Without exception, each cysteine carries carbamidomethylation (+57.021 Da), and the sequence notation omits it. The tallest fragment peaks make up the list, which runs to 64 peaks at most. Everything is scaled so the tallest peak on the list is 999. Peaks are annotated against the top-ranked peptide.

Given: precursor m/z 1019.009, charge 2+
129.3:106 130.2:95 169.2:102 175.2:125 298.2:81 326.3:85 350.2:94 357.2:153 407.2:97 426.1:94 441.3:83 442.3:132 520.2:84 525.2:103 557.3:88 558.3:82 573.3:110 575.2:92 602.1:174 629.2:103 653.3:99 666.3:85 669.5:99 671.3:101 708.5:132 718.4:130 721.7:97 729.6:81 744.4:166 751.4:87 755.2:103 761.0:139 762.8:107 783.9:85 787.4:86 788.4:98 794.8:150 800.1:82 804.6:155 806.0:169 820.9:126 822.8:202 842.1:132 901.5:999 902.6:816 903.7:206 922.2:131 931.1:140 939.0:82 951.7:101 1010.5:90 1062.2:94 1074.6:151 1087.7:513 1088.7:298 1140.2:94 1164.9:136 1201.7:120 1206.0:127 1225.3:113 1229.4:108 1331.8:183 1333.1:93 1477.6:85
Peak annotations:
175.2: y1 +R
804.6: y7
901.5: y8 +P
1087.7: y9 +W
1331.8: y11 +MI
350.2: b3 +VYS
575.2: b6 +PAG
557.3: b6-H2O
1088.7: y9 isotope
Candidate: VYSPAGMMIWPPANAIYR
ID confidence: 90%
Other candidates: none found
Formula: C95H141N23O23S2
Theoretical neutral mass: 2036.0012 Da
Precursor neutral mass: 2036.003 Da

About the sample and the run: The sample comes from Methylorubrum extorquens PA1. Conditions of this sample: strain: PA1; material: bacterial cells. Proteins were subjected to digestion with trypsin. Measured on Orbitrap Fusion (HCD). Fragment masses are of low resolution, good to about 0.5 m/z.